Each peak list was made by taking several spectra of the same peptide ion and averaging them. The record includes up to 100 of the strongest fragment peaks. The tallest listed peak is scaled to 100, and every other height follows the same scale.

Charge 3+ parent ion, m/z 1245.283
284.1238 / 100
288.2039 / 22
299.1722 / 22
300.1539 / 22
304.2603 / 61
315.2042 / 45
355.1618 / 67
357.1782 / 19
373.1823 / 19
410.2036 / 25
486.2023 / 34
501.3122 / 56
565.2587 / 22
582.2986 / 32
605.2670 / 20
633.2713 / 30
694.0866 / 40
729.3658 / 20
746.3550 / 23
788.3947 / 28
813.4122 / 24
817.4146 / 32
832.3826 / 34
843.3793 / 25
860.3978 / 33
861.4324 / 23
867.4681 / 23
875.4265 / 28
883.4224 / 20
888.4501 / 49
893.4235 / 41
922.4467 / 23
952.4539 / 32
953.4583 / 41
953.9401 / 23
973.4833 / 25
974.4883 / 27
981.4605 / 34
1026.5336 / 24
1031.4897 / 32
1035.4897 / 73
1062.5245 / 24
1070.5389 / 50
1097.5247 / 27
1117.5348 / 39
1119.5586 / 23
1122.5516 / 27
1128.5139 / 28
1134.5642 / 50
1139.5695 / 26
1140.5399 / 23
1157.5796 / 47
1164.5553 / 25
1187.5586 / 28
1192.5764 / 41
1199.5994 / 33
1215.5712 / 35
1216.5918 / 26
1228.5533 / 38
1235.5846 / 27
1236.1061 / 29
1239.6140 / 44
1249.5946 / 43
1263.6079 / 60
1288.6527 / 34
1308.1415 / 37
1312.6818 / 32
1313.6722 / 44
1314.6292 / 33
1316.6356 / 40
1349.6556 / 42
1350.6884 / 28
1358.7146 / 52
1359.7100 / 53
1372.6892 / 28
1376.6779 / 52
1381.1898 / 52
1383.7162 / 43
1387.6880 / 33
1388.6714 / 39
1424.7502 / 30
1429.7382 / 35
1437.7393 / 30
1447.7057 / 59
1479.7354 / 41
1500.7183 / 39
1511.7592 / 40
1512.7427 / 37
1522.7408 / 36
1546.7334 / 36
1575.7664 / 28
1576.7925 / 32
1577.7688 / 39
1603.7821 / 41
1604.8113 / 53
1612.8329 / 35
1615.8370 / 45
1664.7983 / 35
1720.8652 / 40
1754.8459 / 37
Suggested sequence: LNPGEAMFLFAETPHAYLQGVALEVM(ox)ANSDNVLR, probability 0.90
PTMs: oxidation on M26
Elemental formula: C166H257N43O51S2
Share of listed intensity explained: 45%
Backbone bonds with an ion: 13 of 33
Protein match: Mannose-6-phosphate isomerase (manA, P00946)
Residues: 241-274
Order not fixed by the main ion series: L1-A6, M7-F8, F10-Q19, G20-V21, N28-D30, N31-V32, L33-R34
Peaks accounted for:
288.2039  y2
501.3122  y4
817.4146  y7
888.4501  y8
1035.4897  y9
1134.5642  y10
1263.6079  y11
1376.6779  y12
1447.7057  y13
1603.7821  y15
1381.1898  y25++
1437.7393  y26++
1576.7925  y28++
582.2986  b6
860.3978  b8
973.4833  b9
1236.1061  b23++
300.1539  y5-NH3++
1117.5348  y10-NH3
1199.5994  y11-CH4SO
1312.6818  y12-CH4SO
1358.7146  y12-H2O
1383.7162  y13-CH4SO
1429.7382  y13-H2O
1031.4897  y19-NH3++
1372.6892  y25-NH3++
565.2587  b6-NH3
843.3793  b8-NH3
1500.7183  b14-H2O
1239.6140  prec-NH3+++
284.1238  PGE internal
299.1722  LQG internal
355.1618  PGEA internal
486.2023  PGEAM internal
633.2713  PGEAMF internal
974.4883  b9 13C
1313.6722  y12-CH4SO 13C
1359.7100  y12-H2O 13C
1604.8113  y15 13C

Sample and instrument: Organism: Escherichia coli. Note that fragmentation was by HCD.